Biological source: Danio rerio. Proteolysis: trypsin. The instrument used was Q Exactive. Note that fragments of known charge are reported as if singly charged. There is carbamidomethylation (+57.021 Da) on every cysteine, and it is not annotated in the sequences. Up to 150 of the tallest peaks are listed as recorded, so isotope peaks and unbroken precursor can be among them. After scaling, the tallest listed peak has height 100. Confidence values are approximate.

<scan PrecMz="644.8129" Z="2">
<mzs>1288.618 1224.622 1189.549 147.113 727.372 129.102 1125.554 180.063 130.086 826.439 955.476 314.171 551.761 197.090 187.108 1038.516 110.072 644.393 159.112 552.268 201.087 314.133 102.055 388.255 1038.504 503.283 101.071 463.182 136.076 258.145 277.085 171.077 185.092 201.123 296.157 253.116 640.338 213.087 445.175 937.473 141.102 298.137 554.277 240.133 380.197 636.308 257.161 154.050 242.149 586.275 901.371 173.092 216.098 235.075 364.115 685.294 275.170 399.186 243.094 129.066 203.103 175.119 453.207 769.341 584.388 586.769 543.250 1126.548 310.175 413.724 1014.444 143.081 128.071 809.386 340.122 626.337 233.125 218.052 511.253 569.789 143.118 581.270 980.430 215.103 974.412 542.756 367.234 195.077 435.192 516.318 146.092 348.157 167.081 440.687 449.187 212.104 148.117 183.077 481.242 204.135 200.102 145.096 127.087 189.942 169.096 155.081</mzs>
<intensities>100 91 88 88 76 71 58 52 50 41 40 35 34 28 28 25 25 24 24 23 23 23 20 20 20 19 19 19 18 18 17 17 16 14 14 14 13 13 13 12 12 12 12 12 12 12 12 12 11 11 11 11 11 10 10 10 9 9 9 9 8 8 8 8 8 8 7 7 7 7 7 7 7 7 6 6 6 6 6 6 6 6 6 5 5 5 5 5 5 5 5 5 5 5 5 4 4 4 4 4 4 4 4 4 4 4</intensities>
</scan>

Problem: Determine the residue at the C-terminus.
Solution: K, lysine.

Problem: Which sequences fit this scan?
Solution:
* VSM(ox)EVSHDLQK [very strong, 99%]

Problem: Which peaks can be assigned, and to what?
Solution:
imm. Q: 101.071
imm. E: 102.055
imm. H: 110.072
y1-H2O: 129.102
y1-NH3: 130.086
y1: 147.113
y1 isotope: 148.117
a2: 159.112
b2-H2O: 169.096
b2: 187.108
y2-H2O: 257.161
y2-NH3: 258.145
y2: 275.170
internal SHD: 340.122
internal SM(ox)E: 364.115
y3: 388.255
b4-CH4SO: 399.186
y7 2+: 413.724
a4: 435.192
b4-H2O: 445.175
internal EVSH: 453.207
b4: 463.182
y4: 503.283
y9-H2O 2+: 542.756
y9-NH3 2+: 543.250
y9 2+: 551.761
y9 2+ isotope: 552.268
y10-H2O 2+: 586.275
y10-NH3 2+: 586.769
y5: 640.338
y6: 727.372
y7: 826.439
b8: 901.371
y8-H2O: 937.473
y8: 955.476
b9: 1014.444
y9-CH4SO: 1038.516
y10-CH4SO: 1125.554
y10-CH4SO isotope: 1126.548
y10: 1189.549
precursor: 1288.618

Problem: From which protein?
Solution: Serpin H1b isoform X1 (serpinh1b, A0AC58HA26), residues 296 to 306.

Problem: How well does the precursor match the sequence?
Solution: Theory gives m/z 644.8137; the error is then -1.3 ppm.

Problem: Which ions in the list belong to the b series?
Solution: b2, b4, b8 and b9.